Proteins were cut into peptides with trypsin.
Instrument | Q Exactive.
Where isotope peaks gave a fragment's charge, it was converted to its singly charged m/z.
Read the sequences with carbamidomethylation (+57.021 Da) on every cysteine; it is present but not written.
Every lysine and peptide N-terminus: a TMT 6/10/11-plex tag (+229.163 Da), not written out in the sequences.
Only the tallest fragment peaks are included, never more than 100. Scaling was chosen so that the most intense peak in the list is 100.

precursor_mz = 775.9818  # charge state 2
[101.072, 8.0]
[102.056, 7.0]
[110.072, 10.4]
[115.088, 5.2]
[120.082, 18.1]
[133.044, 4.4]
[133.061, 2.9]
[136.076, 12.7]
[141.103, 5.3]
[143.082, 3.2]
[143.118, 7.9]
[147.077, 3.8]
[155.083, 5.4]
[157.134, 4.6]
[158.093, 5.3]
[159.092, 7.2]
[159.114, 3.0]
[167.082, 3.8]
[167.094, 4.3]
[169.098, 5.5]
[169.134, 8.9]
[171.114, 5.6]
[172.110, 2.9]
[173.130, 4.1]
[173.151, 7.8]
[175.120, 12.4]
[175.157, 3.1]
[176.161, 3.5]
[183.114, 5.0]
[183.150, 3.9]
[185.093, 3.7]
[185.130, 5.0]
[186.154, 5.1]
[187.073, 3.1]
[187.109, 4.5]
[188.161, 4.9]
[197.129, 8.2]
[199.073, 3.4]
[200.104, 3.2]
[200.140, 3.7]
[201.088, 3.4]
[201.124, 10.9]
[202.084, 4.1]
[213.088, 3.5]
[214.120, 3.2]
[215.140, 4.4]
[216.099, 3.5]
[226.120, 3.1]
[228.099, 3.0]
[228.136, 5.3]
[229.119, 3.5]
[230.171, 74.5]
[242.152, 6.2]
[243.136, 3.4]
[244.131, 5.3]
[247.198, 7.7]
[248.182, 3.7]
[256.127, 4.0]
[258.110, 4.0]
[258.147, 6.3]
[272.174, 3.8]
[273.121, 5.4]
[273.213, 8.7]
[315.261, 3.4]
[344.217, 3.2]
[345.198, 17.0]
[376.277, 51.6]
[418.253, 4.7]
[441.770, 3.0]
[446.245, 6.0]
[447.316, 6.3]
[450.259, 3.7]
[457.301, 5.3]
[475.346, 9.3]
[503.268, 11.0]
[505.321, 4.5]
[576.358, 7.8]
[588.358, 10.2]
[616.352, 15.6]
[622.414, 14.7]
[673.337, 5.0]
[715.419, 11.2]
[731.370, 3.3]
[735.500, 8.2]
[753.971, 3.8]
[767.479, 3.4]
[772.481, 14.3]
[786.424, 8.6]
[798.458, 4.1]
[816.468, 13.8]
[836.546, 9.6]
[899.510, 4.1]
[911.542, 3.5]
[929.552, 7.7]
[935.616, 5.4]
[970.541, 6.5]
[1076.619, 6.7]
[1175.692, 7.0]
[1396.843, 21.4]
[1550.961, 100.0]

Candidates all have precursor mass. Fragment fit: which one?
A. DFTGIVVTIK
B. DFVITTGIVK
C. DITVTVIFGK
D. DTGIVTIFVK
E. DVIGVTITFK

The answer is DTGIVTIFVK, option D.

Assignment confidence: 99%
Interpreted peaks: 120.082 imm F | 230.171 tag ion | 345.198 b1 | 376.277 y1 | 418.253 a2 | 446.245 b2 | 475.346 y2 | 503.268 b3 | 588.358 a4 | 616.352 b4 | 622.414 y3 | 715.419 b5 | 735.500 y4 | 798.458 b6-H2O | 816.468 b6 | 836.546 y5 | 911.542 b7-H2O | 929.552 b7 | 935.616 y6 | 1076.619 b8 | 1175.692 b9 | 1550.961 precursor